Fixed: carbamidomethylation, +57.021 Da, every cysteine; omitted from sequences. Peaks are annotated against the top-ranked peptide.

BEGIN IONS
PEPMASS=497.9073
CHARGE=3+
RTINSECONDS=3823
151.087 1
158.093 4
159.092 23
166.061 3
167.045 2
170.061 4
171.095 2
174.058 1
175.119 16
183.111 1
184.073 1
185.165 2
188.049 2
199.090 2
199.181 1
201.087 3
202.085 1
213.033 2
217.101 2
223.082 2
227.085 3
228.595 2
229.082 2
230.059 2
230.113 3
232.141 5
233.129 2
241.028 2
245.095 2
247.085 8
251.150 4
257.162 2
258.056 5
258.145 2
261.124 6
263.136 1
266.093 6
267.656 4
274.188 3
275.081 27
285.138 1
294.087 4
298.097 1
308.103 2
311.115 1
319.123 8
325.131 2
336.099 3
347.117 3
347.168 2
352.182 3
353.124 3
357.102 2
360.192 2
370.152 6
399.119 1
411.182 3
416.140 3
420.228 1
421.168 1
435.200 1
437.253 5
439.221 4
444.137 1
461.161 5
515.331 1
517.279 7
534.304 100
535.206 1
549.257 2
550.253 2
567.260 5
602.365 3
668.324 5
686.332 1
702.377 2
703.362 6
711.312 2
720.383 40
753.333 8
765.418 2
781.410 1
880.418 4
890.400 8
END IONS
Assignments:
439.22 y(3) +YEK
668.32 y(5) +TQ
781.41 y(6) +L
251.15 b(2) +IH
411.18 b(3) +C
711.31 b(5) +WN
258.15 y(2)-H2O
549.26 y(4)-H2O
550.25 y(4)-NH3
159.09 Imm-W
Candidate: IHCWNLTQYEK
ID confidence: 0.90
PTMs: only the fixed ones; Formula: C67H98N18O19S; Theoretical neutral mass: 1490.6976 Da; Precursor mass error: +1.6 ppm; Backbone bonds with an ion: 5 of 10; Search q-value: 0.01; Stretches of unproven order: I1-H2, W4-N5, T7-Q8, Y9-K11
Probably mixed in: NCWPYVR (2+), giving y(1) 175.12, y(2) 274.19, b(2) 275.08, y(3) 437.25, b(3) 461.16, y(4) 534.30, y(5) 720.38, y(6) 880.42

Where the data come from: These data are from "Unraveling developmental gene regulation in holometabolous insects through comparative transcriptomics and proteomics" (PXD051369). This one is from Bombyx mori. Conditions of this sample: material: whole animal; time: egg, freshly laid (white); stage: egg. Digestion protease: trypsin. Mass spectrometer: Orbitrap Exploris 480. Fragmentation method: HCD.